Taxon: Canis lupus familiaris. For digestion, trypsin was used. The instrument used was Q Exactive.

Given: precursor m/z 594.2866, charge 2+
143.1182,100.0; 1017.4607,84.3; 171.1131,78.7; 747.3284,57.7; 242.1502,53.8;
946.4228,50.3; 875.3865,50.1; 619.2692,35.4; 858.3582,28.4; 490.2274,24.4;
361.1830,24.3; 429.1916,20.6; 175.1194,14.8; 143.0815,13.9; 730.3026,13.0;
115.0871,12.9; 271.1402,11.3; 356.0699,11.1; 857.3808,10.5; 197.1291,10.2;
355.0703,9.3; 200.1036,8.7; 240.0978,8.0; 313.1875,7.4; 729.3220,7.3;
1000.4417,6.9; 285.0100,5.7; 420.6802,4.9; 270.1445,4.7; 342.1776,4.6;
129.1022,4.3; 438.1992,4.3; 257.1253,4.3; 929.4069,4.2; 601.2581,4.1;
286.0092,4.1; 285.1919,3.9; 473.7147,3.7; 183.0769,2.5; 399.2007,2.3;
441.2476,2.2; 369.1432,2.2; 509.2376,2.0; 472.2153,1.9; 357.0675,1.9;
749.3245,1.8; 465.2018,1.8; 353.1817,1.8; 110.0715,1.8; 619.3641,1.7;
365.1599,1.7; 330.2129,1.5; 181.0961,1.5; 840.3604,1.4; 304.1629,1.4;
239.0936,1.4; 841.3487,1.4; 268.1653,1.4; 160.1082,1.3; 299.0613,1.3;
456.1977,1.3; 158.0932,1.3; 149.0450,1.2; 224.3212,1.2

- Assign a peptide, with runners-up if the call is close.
  AVAAQQEEGER
Posterior probability: 99%

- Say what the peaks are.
  143.12: a2, 1017.46: y9, 171.11: b2, 747.33: y6, 242.15: b3, 946.42: y8, 875.39: y7, 619.27: y5, 858.36: y7-NH3, 490.23: y4, 361.18: y3, 429.19: y7-H2O++, 175.12: y1, 143.08: internal AA, 730.30: y6-NH3, 115.09: internal AA-CO, 271.14: internal AAQ, 857.38: y7-H2O, 200.10: internal AQ, 313.19: b4, 729.32: y6-H2O, 1000.44: y9-NH3, 438.20: y7++, 257.13: internal QQ, 601.26: y5-H2O, 285.19: a4, 473.71: y8++, 399.20: internal AAQQ, 441.25: b5, 509.24: y9++, 472.22: y4-H2O, 465.20: y8-NH3++, 365.16: y6-H2O++, 304.16: y2, 158.09: y1-NH3

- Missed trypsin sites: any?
  None were missed.

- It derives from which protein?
  Multimerin 2 (MMRN2, A0A8C0LXN7), residues 518 to 528 (other genes whose proteins hold it: 1).

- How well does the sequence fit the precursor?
  Expected m/z 594.2862; deviation +0.7 ppm.

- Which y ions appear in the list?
  y1, y2, y3, y4, y5, y6, y7, y8 and y9.